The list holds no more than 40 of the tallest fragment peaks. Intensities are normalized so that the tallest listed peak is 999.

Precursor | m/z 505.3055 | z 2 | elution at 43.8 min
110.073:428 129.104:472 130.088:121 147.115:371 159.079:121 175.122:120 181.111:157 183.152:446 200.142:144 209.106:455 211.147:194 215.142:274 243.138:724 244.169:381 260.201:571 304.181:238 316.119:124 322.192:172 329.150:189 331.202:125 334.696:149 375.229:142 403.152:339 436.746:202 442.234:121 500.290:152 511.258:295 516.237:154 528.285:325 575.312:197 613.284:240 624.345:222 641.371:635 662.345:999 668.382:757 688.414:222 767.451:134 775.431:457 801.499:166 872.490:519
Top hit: HALPFLSPK - 90%
Elemental formula: C49H76N12O11; Calculated mass: 1008.5757 Da; Precursor error: +20.6 ppm; Explained intensity: 27%; Backbone bonds with an ion: 5 of 8; Protein match: L-lactate dehydrogenase (ldhL, A0A2X0QLU9); Residues: 53-61; Order taken from the database: H1-A2, P4-L6
Peak annotations: 147.115 is y1 | 244.169 is y2 | 331.202 is y3 | 688.414 is y6 | 801.499 is y7 | 209.106 is b2 | 322.192 is b3 | 129.104 is y1-H2O | 130.088 is y1-NH3 | 304.181 is b3-H2O | 181.111 is a2 | 110.073 is imm(H)

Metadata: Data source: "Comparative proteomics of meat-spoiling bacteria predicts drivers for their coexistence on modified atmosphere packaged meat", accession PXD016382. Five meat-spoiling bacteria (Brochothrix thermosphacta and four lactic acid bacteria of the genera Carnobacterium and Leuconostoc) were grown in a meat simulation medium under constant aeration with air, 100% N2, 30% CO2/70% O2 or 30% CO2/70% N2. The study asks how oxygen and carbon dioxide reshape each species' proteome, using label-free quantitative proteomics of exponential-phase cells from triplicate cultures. Recorded for this sample: material: bacterial cells; medium: meat simulation medium; time: exponential growth phase. The digesting enzyme was trypsin. Mass spectrometer: Q Exactive HF-X. Fragmentation method: HCD.